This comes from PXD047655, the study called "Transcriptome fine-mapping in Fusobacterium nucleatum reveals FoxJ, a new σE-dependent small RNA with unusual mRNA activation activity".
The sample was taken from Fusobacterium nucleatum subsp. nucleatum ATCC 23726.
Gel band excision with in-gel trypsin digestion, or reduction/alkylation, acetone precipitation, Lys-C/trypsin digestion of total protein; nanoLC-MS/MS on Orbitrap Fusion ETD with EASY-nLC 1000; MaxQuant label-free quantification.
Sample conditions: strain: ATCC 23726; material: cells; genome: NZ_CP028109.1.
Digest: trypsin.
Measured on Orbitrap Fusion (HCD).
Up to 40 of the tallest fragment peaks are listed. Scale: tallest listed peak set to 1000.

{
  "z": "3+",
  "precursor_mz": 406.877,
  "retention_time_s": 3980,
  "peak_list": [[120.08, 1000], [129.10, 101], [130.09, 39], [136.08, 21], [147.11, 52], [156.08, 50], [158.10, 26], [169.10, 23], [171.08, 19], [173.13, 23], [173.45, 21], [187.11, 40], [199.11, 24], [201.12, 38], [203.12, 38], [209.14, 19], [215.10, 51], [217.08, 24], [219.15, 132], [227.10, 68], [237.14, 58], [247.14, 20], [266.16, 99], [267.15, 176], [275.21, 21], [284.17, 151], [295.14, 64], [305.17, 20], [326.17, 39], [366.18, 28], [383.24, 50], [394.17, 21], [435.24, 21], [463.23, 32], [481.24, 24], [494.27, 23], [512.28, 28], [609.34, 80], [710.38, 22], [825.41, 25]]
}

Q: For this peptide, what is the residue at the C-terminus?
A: Lysine (K)

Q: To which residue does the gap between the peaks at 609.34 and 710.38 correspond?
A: The gap amounts to 101.04; the matching residue is threonine (T) at residue mass 101.05.

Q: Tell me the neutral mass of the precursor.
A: First m/z − 1.00728, then × 3: 1217.609 Da.

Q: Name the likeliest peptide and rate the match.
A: FFVDTPEVHK [99%]

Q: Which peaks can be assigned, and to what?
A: imm. F (120.08), y1-H2O+ (129.10), y1-NH3+ (130.09), y1+ (147.11), internal VD-CO (187.11), internal TP (199.11), internal VH-CO (209.14), internal VD (215.10), internal DT (217.08), internal FV-CO (219.15), internal PE (227.10), internal VH (237.14), internal FV (247.14), y2-H2O+ (266.16), a2+ (267.15), y2+ (284.17), b2+ (295.14), y5++ (305.17), internal PEV (326.17), internal EVH (366.18), y3+ (383.24), internal PEVH (463.23), y4-H2O+ (494.27), y4+ (512.28), y5+ (609.34), y6+ (710.38), y7+ (825.41)

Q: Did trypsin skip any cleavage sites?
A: No missed cleavages.

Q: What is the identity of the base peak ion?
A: At m/z 120.08: imm. F, corresponding to the immonium ion of phenylalanine.

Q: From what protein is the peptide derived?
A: Phosphoenolpyruvate carboxykinase (ATP) (pckA, Q8REI2), residues 58 to 67.

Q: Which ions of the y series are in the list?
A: y1, y2, y3, y4, y5, y6 and y7.